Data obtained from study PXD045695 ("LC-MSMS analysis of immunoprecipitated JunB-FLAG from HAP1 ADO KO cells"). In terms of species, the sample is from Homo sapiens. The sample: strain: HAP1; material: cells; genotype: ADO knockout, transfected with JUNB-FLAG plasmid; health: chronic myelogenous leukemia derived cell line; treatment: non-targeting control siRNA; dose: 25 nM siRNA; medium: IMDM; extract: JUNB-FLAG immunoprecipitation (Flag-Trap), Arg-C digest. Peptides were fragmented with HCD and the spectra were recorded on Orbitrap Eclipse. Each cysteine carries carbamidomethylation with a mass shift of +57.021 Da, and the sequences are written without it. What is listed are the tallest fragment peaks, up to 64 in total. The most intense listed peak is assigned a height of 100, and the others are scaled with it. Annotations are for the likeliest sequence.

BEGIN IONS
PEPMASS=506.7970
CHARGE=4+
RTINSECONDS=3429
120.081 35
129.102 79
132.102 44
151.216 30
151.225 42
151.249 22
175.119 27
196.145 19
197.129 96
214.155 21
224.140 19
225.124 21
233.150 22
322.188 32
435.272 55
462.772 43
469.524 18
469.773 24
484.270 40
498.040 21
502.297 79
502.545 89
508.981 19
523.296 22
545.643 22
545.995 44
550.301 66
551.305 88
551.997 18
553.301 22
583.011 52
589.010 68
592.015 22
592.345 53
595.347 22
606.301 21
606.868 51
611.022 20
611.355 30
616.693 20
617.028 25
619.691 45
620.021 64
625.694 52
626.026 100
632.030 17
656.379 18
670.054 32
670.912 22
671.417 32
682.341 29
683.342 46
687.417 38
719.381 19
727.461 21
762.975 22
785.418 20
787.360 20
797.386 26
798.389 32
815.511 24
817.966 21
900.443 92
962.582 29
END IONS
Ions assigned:
- 132.102: y1
- 233.150: y2
- 687.417: y6
- 815.511: y7
- 962.582: y8
- 606.868: y10^2
- 670.912: y11^2
- 727.461: y12^2
- 762.975: y13^2
- 508.981: y13^3
- 551.997: y14^3
- 224.140: b2-H2O
- 225.124: b2-NH3
- 523.296: b9-NH3^2
- 214.155: a2
- 502.297: precursor-H2O^4
- 502.545: precursor-NH3^4
- 120.081: imm F
- 671.417: y11^2+i
Peptide call: QLEEALKHLFKQRGLTI (very high)
Chemical formula: C92H154N26O25
Precursor mass error: +0.5 ppm
Backbone bonds with an ion: 10 of 16
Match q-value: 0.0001
From protein: Guanosine-3',5'-bis(diphosphate) 3'-pyrophosphohydrolase MESH1 (HDDC3, Q8N4P3)
Residues: 163-179
Stretches of unproven order: Q1-E3, H8-L9, Q12-L15